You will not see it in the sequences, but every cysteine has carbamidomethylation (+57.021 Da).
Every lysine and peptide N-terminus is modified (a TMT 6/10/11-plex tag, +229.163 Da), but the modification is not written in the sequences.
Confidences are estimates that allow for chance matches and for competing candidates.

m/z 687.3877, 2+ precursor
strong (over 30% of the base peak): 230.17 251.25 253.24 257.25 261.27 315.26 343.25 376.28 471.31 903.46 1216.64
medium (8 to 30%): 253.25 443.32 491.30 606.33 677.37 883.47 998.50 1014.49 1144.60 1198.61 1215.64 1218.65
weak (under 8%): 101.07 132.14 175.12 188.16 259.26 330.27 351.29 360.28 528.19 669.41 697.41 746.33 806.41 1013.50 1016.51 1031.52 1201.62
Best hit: LQPEADDK - high
PTMs: only the fixed ones
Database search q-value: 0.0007
Protein: Uncharacterized protein (MGAL_10B077959, A0A8B6D786)
Residues: 160-167
Observed mass: 1372.761 Da
Residues whose order the peaks leave open: none
Assigned peaks:
whole tag: 230.17
y(6): 903.46
b(2): 471.31
b(1): 343.25
y(1): 376.28
a(1): 315.26
y(2): 491.30
y(7)-NH3: 1014.49
a(2): 443.32
y(4): 677.37
b(7): 998.50
b(6): 883.47
y(3): 606.33
y(7): 1031.52
y(5): 806.41
b(4): 697.41
y(7)-H2O: 1013.50
Q immonium: 101.07
a(4): 669.41
int. PEADD: 528.19

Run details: Organism of origin: Mytilus galloprovincialis. Sample details: run type: fraction series; material: gills; mixed conditions: control, solvent control (acetone) and TDCPP 10 µg/L at 7 and 28 days; extract: high pH reversed-phase peptide fraction; fraction: fraction 1. Digestion: trypsin. Mass spectrometer: LTQ Orbitrap Elite.